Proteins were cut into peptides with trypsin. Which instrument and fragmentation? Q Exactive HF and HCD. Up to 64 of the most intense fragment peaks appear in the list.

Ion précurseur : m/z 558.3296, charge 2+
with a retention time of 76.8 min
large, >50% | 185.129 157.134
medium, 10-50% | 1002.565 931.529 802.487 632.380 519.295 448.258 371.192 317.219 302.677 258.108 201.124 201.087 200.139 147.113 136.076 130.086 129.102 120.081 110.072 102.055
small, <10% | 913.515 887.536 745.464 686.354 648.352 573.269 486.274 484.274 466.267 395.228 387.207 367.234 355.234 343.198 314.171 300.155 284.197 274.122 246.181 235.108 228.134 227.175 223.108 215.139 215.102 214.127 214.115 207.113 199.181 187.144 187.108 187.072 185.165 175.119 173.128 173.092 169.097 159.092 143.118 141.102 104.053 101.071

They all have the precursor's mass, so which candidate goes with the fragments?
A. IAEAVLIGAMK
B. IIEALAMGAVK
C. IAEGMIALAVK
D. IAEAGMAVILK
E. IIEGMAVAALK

It is C, IAEGMIALAVK.

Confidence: 85%
Other possibilities: IAEGIMALAVK (prob. 15%)
Identified fragments under the best match:
157.134  a2
185.129  b2
931.529  y9
1002.565  y10
147.113  y1
802.487  y8
129.102  y1-H2O
102.055  imm E
201.087  int. AE
130.086  y1-NH3
371.192  b4
317.219  y3
258.108  int. AEG
686.354  b7
246.181  y2
173.092  int. AE-CO
104.053  imm M
745.464  y7
284.197  int. LAV
343.198  a4
314.171  b3
187.072  int. EG
913.515  y9-H2O
355.234  int. ALAV
466.267  y9^2